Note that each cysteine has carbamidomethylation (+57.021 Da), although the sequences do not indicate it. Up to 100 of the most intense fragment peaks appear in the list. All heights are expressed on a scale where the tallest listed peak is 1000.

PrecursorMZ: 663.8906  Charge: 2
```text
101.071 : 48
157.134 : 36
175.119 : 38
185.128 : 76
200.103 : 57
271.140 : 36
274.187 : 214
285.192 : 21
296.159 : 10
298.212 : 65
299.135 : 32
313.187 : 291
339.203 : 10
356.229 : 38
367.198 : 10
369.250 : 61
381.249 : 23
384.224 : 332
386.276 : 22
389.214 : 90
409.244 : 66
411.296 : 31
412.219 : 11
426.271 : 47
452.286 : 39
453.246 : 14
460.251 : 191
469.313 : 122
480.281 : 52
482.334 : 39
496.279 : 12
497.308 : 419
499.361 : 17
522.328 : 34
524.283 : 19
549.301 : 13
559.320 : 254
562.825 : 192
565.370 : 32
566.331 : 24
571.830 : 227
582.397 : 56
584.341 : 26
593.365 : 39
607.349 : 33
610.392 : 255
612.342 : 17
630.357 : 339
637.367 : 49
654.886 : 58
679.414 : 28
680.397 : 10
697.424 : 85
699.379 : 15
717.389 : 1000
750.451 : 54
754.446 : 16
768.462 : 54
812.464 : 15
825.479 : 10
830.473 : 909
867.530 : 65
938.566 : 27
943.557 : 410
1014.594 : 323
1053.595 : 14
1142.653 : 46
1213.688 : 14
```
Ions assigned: 175.12 -> y1 +R, 274.19 -> y2 +V, 389.21 -> y3 +D, 460.25 -> y4 +A, 559.32 -> y5 +V, 630.36 -> y6 +A, 717.39 -> y7 +S, 830.47 -> y8 +L, 943.56 -> y9 +L, 1014.59 -> y10 +A, 1142.65 -> y11 +Q, 571.83 -> y11^2, 1213.69 -> y12 +A, 607.35 -> y12^2, 185.13 -> b2 +LA, 313.19 -> b3 +Q, 384.22 -> b4 +A, 497.31 -> b5 +L, 610.39 -> b6 +L, 697.42 -> b7 +S, 768.46 -> b8 +A, 867.53 -> b9 +V, 938.57 -> b10 +A, 1053.60 -> b11 +D, 612.34 -> y6-H2O, 699.38 -> y7-H2O, 812.46 -> y8-H2O, 562.83 -> y11-H2O^2, 296.16 -> b3-NH3, 367.20 -> b4-NH3, 480.28 -> b5-NH3, 593.37 -> b6-NH3, 679.41 -> b7-H2O, 680.40 -> b7-NH3, 750.45 -> b8-H2O, 157.13 -> a2, 285.19 -> a3, 356.23 -> a4, 469.31 -> a5, 582.40 -> a6, 654.89 -> prec-H2O^2, 200.10 -> int AQ, 271.14 -> int AQA, 298.21 -> int ALL, 426.27 -> int QALL, 101.07 -> immonium Q
Peptide matches: {"LAQALLSAVADVR": "very strong"}
Molecular formula: C58H103N17O18
Monoisotopic mass: 1325.7667 Da
Share of listed intensity explained: 92%
Stretches of unproven order: none

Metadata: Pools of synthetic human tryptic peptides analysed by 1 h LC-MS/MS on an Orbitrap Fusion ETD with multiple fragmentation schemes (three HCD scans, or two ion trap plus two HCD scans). Recorded for this sample: run type: standard. For these spectra the fragmentation method was HCD. The sample consists of synthetic peptides.